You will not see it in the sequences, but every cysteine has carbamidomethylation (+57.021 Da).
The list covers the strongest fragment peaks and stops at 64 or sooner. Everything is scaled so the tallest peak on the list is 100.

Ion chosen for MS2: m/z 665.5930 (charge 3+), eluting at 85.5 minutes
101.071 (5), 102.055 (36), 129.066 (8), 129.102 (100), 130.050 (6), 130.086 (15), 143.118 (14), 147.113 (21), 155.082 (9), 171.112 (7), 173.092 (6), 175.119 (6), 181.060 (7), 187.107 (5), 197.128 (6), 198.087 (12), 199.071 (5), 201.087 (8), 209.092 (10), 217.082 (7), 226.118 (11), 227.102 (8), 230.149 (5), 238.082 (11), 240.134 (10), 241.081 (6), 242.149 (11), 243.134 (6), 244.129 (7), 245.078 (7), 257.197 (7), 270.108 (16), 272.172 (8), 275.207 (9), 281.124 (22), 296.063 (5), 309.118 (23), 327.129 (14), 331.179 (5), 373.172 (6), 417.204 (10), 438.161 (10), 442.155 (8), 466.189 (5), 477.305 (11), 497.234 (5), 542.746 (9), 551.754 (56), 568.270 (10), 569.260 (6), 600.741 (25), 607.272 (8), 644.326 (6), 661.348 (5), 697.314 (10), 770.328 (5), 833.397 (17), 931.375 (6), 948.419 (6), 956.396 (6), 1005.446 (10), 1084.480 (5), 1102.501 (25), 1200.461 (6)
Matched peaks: 129.102 -> y1-H2O | 551.754 -> y11-H3PO4^2 | 102.055 -> imm. E | 600.741 -> y11^2 | 1102.501 -> y11-H3PO4 | 147.113 -> y1 | 833.397 -> y8-H3PO4 | 270.108 -> int PGD | 130.086 -> y1-NH3 | 327.129 -> int PGDG | 477.305 -> y4 | 242.149 -> b3 | 417.204 -> y8-H3PO4^2 | 1005.446 -> y10-H3PO4 | 568.270 -> b7-H3PO4 | 697.314 -> b8-H3PO4 | 275.207 -> y2 | 442.155 -> int PGDGD | 129.066 -> b2 | 257.197 -> y2-H2O | 1200.461 -> y11 | 948.419 -> y9-H3PO4 | 931.375 -> y8 | 230.149 -> y4-H2O^2 | 331.179 -> y6-H3PO4^2 | 661.348 -> y6-H3PO4 | 296.063 -> int S[+79.9663]GA | 497.234 -> b6-H3PO4 | 101.071 -> a2 | 466.189 -> y8^2
Candidate: AGLES[+79.9663]GAEPGDGDS[+79.9663]DTTKK (prob. 90%) / AGLES[+79.9663]GAEPGDGDSDT[+79.9663]TKK (prob. 5%)
The peaks do not settle the modification site.
Modified residues: phosphorylation on S5 and phosphorylation on S14
Theoretical neutral mass: 1993.7555 Da
Precursor error: +0.8 ppm
Intensity explained: 62%
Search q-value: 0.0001
Protein match: H/ACA ribonucleoprotein complex subunit DKC1 (DKC1, O60832)
Protein positions: 481-499
Observed mass: 1993.757 Da
Residues whose order the peaks leave open: A1-G2, E4-E8, P9-D11, G12-D15

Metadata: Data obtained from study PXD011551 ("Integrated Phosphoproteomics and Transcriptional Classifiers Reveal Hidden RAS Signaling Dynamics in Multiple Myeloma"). Biological source: Homo sapiens. Recorded for this sample: health: multiple myeloma; strain: AMO-1; extract: phosphopeptide enrichment (Fe3+-IMAC). Cleaved with trypsin. Which instrument and fragmentation? Q Exactive Plus and HCD.